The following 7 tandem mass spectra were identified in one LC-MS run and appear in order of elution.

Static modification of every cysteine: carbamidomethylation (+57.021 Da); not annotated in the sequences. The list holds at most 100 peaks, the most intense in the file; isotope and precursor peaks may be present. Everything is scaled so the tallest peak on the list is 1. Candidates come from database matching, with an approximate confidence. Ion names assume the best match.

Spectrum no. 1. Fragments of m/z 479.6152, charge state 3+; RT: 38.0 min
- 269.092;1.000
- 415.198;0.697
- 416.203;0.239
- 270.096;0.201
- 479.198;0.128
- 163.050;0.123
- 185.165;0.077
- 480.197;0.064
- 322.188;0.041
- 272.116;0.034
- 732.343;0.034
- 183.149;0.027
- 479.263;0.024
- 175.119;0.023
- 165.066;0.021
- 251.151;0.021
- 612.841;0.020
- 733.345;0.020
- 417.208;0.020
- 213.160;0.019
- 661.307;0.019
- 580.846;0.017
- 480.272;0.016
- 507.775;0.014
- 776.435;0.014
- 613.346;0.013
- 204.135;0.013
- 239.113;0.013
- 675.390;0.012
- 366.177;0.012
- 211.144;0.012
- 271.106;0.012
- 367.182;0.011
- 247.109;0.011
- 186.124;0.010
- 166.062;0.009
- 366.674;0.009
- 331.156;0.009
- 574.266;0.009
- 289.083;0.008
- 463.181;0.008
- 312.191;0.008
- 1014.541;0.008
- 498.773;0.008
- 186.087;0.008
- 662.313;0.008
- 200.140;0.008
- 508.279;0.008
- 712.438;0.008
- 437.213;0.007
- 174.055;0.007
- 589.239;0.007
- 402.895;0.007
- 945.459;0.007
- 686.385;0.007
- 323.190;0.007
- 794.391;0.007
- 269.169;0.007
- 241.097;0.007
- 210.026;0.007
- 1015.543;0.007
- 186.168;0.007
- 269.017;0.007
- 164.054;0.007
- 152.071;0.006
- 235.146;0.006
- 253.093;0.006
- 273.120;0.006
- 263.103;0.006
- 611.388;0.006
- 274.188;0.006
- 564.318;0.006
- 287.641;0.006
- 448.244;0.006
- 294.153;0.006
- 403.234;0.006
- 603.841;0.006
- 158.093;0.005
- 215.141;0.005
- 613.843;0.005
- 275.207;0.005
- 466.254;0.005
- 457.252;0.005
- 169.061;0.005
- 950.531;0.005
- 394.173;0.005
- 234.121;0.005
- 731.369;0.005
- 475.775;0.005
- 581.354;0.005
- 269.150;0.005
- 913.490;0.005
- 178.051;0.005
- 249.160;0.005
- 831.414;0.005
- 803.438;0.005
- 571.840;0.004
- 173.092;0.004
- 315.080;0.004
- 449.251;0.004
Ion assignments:
185.165	a2
612.841	y11 2+
213.160	b2
580.846	y11-CH4SO 2+
507.775	y9 2+
776.435	y7
613.346	y11 2+ iso1
675.390	y6
1014.541	y9
498.773	y9-H2O 2+
508.279	y9 2+ iso1
712.438	y7-CH4SO
1015.543	y9 iso1
186.168	a2 iso1
611.388	y6-CH4SO
564.318	y10 2+
448.244	y8-H2O 2+
603.841	y11-H2O 2+
613.843	y11 2+ iso2
275.207	y2
457.252	y8 2+
475.775	y9-CH4SO 2+
913.490	y8
Possible peptides:
- IVPITHTGPVM(+15.99)KK	0.90

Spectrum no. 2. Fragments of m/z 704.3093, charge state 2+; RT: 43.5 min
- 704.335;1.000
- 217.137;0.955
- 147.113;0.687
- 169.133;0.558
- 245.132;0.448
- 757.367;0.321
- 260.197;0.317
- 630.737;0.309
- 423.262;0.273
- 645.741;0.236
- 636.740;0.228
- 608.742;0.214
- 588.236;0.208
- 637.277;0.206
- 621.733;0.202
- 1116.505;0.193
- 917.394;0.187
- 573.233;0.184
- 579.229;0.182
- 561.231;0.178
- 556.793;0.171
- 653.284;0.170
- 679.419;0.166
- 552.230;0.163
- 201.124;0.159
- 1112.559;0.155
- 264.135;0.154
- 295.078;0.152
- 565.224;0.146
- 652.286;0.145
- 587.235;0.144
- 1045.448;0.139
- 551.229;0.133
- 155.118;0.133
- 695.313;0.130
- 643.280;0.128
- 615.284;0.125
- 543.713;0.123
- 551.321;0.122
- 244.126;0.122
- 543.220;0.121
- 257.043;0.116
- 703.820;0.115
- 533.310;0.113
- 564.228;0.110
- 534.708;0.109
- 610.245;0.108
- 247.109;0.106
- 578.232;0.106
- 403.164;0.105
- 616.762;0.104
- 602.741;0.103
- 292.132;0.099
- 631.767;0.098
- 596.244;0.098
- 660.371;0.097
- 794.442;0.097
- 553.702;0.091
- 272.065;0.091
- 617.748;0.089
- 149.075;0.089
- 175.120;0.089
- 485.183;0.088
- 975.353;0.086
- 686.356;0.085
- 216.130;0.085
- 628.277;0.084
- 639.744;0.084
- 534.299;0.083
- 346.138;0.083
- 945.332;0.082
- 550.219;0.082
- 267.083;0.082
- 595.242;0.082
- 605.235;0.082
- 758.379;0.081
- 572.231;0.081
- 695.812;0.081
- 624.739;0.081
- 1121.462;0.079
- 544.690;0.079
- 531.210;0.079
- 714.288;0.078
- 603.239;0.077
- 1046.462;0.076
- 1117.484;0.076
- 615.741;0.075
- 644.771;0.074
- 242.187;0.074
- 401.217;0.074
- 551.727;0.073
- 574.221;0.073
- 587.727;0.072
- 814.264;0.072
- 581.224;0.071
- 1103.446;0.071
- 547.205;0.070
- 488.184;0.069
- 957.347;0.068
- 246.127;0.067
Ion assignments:
757.367	y6
1116.505	y10
917.394	y7
264.135	a2
1045.448	y9
695.313	precursor-H2O 2+
643.280	y5-NH3
403.164	b4-NH3
292.132	b2
631.767	y11-NH3 2+
175.120	y1
346.138	b3-NH3
695.812	precursor-H2O 2+ iso1
401.217	y3
Possible peptides:
- QYAGACPVCPER	0.90

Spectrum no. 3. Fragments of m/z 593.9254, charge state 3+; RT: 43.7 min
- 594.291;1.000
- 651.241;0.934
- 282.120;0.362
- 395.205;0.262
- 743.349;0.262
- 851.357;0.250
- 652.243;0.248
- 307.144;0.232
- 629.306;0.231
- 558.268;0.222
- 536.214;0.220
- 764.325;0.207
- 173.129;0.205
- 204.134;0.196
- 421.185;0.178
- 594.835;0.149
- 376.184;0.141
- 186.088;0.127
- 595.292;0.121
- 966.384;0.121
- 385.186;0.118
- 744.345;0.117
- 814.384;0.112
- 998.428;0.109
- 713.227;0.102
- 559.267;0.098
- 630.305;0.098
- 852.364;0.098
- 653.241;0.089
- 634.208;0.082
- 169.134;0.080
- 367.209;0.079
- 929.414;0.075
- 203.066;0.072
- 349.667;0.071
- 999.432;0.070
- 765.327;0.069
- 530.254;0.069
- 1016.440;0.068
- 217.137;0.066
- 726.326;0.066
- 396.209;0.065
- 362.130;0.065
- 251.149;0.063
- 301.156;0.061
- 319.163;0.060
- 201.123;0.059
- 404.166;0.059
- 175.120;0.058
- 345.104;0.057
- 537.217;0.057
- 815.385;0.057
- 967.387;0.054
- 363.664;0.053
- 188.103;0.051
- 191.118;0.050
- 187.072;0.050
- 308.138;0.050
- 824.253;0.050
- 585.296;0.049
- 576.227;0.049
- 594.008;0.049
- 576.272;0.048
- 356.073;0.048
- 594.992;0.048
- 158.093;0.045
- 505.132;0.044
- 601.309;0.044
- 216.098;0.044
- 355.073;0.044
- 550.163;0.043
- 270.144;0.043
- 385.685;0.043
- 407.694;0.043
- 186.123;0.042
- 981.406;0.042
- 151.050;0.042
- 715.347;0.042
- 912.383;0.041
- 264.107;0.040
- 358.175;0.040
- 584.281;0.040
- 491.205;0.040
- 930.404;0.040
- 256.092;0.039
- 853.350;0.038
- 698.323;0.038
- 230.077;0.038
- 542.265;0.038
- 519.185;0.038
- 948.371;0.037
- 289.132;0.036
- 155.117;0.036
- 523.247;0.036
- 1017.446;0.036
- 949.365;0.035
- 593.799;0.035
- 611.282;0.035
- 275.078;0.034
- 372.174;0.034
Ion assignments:
651.241	y5
282.120	b3
395.205	b4
743.349	b7
851.357	y7
652.243	y5 iso1
307.144	y2
629.306	b6
558.268	b5
536.214	y4
764.325	y6
173.129	internal-SI-CO
421.185	y3
186.088	internal-AN
966.384	y8
744.345	b7 iso1
814.384	b8
998.428	b10-H2O
559.267	b5 iso1
630.305	b6 iso1
852.364	y7 iso1
653.241	y5 iso2
634.208	y5-NH3
367.209	a4
929.414	b9
203.066	internal-DS
999.432	b10-H2O iso1
765.327	y6 iso1
1016.440	b10
726.326	b7-NH3
396.209	b4 iso1
251.149	internal-HL
201.123	internal-SI
345.104	internal-DDN
537.217	y4 iso1
815.385	b8 iso1
967.387	y8 iso1
363.664	b7-NH3 2+
187.072	internal-AD
158.093	internal-AN-CO
505.132	internal-DDNC
601.309	a6
407.694	b8 2+
912.383	b9-NH3
264.107	b3-H2O
230.077	internal-DN
519.185	y4-NH3
948.371	y8-H2O
289.132	y2-H2O
1017.446	b10 iso1
372.174	b7 2+
Possible peptides:
- SGHLYANADSIDDNCK	0.99

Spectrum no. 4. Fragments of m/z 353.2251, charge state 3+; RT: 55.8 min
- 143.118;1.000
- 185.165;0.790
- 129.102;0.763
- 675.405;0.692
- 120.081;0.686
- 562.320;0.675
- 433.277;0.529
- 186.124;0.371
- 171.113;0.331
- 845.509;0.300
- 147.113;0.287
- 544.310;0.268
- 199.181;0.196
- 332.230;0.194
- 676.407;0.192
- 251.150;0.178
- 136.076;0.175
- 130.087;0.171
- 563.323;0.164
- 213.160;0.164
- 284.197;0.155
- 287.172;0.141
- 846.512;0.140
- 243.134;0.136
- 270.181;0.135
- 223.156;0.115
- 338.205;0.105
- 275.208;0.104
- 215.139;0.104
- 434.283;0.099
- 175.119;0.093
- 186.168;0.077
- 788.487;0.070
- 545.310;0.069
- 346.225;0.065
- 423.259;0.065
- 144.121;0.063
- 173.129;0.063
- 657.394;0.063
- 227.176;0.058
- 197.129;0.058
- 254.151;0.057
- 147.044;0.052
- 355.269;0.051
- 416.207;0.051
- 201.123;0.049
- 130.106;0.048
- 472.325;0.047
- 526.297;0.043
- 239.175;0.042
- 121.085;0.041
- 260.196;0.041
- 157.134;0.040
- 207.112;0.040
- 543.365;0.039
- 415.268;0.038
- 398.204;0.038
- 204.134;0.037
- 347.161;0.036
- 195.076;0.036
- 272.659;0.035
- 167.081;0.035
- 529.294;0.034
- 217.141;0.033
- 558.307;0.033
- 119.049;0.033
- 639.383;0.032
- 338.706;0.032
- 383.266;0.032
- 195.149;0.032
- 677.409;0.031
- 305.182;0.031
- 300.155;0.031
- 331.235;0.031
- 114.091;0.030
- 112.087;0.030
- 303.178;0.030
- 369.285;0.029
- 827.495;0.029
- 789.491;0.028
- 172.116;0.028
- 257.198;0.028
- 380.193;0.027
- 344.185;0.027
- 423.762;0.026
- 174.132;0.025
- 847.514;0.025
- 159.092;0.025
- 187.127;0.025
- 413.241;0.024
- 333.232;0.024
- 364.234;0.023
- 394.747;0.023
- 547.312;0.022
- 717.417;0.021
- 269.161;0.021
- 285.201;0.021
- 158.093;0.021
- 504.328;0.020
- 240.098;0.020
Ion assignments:
143.118	internal-LG-CO
185.165	a2
129.102	y1-H2O
675.405	y6
562.320	y5
433.277	y4
186.124	internal-GK
171.113	internal-LG
845.509	y8
147.113	y1
544.310	y5-H2O
199.181	internal-LI-CO
332.230	y3
676.407	y6 iso1
130.087	y1-NH3
563.323	y5 iso1
213.160	b2
284.197	internal-LGL
287.172	internal-TGK
846.512	y8 iso1
243.134	internal-IE
270.181	b3
338.205	y6 2+
275.208	y2
215.139	internal-IE-CO
434.283	y4 iso1
186.168	a2 iso1
788.487	y7
545.310	y5-H2O iso1
423.259	y8 2+
144.121	internal-LG-CO iso1
657.394	y6-H2O
227.176	internal-LI
355.269	a4
130.106	y1-H2O iso1
415.268	y4-H2O
272.659	y5-H2O 2+
217.141	y4 2+
338.706	y6 2+ iso1
383.266	b4
195.149	b2-H2O
677.409	y6 iso2
827.495	y8-H2O
789.491	y7 iso1
172.116	internal-LG iso1
257.198	y2-H2O
344.185	internal-IET
423.762	y8 2+ iso1
847.514	y8 iso2
187.127	internal-GK iso1
413.241	internal-GLIE
333.232	y3 iso1
394.747	y7 2+
269.161	internal-TGK-H2O
285.201	internal-LGL iso1
Possible peptides:
- VLGLIETGKK	0.99

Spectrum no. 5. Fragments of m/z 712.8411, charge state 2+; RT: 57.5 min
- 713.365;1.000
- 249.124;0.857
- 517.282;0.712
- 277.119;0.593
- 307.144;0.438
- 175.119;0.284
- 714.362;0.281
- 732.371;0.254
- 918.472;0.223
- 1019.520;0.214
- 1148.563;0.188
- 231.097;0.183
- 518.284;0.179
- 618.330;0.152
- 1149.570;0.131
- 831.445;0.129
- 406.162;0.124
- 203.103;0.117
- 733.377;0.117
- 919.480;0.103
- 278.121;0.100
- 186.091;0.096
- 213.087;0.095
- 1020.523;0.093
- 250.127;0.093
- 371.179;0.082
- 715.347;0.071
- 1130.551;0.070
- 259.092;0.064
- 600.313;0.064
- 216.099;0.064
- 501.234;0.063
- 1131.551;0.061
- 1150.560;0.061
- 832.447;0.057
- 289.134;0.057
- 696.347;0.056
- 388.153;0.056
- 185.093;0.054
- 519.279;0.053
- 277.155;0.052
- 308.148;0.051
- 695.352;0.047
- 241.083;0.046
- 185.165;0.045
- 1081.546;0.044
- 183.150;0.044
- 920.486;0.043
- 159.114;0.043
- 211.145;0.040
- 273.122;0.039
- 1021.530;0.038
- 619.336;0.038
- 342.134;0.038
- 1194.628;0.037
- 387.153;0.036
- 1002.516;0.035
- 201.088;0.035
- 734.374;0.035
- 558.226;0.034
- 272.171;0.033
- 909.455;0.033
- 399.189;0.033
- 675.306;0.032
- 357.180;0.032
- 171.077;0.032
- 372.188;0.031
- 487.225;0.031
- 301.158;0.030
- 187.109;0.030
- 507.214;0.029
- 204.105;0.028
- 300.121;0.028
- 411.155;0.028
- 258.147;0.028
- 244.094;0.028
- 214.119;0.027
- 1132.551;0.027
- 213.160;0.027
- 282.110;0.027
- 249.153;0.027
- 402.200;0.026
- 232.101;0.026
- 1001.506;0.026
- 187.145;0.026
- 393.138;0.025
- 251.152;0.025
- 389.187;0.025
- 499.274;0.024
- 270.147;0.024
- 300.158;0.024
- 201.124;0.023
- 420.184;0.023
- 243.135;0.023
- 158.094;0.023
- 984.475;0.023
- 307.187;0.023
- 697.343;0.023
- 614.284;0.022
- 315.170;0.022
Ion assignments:
249.124	a2
517.282	y4
277.119	b2
307.144	y2
732.371	y6
918.472	y8
1019.520	y9
1148.563	y10
231.097	internal-ET
518.284	y4 iso1
618.330	y5
1149.570	y10 iso1
831.445	y7
406.162	b3
203.103	internal-ET-CO
733.377	y6 iso1
919.480	y8 iso1
278.121	b2 iso1
213.087	internal-ET-H2O
1020.523	y9 iso1
250.127	a2 iso1
371.179	internal-PIC
715.347	y6-NH3
1130.551	y10-H2O
259.092	internal-EE
600.313	y5-H2O
216.099	internal-NT
1131.551	y10-H2O iso1
832.447	y7 iso1
289.134	y2-H2O
388.153	b3-H2O
308.148	y2 iso1
241.083	internal-EE-H2O
183.150	internal-PI-CO
920.486	y8 iso2
159.114	internal-SV-CO
211.145	internal-PI
1021.530	y9 iso2
619.336	y5 iso1
734.374	y6 iso2
675.306	b6-H2O
187.109	internal-SV
507.214	b4
204.105	internal-ET-CO iso1
214.119	internal-VN
1132.551	y10-H2O iso2
402.200	internal-TSVN
232.101	internal-ET iso1
1001.506	y9-H2O
499.274	y4-H2O
Possible peptides:
- FEETSVNTPICK	0.99

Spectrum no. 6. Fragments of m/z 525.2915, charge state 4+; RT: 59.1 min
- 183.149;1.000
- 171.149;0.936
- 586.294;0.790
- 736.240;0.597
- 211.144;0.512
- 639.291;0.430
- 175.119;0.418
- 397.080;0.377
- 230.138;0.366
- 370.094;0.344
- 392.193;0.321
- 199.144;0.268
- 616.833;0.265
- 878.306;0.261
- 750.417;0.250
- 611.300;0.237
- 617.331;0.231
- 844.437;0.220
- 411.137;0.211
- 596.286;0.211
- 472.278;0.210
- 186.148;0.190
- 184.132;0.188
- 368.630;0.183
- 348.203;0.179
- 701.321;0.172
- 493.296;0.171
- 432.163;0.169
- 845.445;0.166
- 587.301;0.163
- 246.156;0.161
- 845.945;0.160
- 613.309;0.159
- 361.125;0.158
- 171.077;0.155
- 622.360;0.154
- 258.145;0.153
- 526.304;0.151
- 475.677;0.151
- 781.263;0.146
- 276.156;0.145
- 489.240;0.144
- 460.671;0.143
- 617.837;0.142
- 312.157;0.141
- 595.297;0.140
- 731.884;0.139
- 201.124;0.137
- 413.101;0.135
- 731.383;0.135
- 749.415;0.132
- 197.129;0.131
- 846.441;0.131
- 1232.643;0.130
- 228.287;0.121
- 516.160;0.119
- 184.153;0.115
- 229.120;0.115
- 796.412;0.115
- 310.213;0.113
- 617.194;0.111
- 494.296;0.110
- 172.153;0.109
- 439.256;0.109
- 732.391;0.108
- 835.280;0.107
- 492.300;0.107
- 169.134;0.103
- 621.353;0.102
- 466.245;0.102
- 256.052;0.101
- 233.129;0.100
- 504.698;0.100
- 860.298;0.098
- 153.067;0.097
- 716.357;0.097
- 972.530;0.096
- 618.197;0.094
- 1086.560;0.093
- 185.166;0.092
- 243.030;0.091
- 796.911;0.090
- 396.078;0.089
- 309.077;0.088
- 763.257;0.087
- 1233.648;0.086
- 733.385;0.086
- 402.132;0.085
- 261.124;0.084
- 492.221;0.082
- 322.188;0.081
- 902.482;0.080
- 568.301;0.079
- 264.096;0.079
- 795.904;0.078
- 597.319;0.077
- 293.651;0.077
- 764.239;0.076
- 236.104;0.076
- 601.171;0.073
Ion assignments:
171.149	a2
199.144	b2
616.833	y10 2+
617.331	y10 2+ iso1
844.437	y7
472.278	y4
845.445	y7 iso1
258.145	y2-H2O
276.156	y2
617.837	y10 2+ iso2
731.884	y13 2+ iso1
731.383	y13 2+
749.415	b14 2+
1232.643	y10
796.412	y14 2+ iso1
172.153	a2 iso1
732.391	y13 2+ iso2
716.357	y6
972.530	y8
796.911	y14 2+ iso2
1233.648	y10 iso1
568.301	y9 2+
795.904	y14 2+
Possible peptides:
- VVPIVETGAPYKKDEPVEK	0.99

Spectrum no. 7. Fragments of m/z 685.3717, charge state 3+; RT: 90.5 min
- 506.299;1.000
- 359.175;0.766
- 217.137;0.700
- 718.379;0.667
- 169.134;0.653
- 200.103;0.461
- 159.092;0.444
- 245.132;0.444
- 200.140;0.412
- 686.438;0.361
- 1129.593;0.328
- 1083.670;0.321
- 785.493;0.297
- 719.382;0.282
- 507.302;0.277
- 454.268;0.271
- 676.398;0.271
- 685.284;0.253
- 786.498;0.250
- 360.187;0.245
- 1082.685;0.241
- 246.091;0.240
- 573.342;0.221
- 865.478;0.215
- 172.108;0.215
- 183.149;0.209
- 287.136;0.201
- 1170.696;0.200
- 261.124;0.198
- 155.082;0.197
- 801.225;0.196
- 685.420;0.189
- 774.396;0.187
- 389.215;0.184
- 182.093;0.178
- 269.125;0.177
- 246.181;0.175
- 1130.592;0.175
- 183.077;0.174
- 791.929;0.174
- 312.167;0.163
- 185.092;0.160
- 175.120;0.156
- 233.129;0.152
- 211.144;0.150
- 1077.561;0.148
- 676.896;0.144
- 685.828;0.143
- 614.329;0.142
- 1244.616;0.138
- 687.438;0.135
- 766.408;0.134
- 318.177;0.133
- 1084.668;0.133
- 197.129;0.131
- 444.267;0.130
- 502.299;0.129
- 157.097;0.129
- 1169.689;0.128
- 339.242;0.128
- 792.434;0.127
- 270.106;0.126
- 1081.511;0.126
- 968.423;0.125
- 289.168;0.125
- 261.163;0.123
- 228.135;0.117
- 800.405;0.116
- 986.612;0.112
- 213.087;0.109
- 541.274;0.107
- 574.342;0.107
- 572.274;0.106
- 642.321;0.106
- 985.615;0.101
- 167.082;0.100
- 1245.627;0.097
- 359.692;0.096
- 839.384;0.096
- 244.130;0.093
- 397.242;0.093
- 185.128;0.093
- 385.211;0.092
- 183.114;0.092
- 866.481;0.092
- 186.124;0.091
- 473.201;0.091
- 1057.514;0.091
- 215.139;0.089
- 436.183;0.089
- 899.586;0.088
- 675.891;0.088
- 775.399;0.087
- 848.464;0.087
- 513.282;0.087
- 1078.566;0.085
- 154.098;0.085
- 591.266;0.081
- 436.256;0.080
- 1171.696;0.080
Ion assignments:
506.299	y4
359.175	b3
217.137	a2
718.379	y6
245.132	b2
1129.593	y10
719.382	y6 iso1
507.302	y4 iso1
454.268	internal-PLKD
246.181	y2
1130.592	y10 iso1
791.929	y14 2+
1244.616	y11
339.242	internal-PLK
792.434	y14 2+ iso1
572.274	internal-PDPYV
1245.627	y11 iso1
359.692	y6 2+
473.201	internal-PDPY
848.464	y15 2+
Possible peptides:
- IMNIPLKDPTNVPDPYVK	0.99
Probable co-eluting peptide: QASPSIVIALAGNK, charge 2, m/z 684.90; its peaks: b2 200.103, b3 287.136, y3 318.177, y4 389.215, y5 502.299, y8 785.493, y12 1169.689

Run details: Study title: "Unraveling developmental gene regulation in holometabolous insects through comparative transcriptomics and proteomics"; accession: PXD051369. The sample under study is from Bombyx mori. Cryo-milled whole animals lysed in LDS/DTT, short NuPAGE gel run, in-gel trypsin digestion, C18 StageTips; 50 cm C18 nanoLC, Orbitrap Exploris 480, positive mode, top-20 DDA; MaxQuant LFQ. Proteins were proteolysed with trypsin. Setup: Orbitrap Exploris 480, HCD.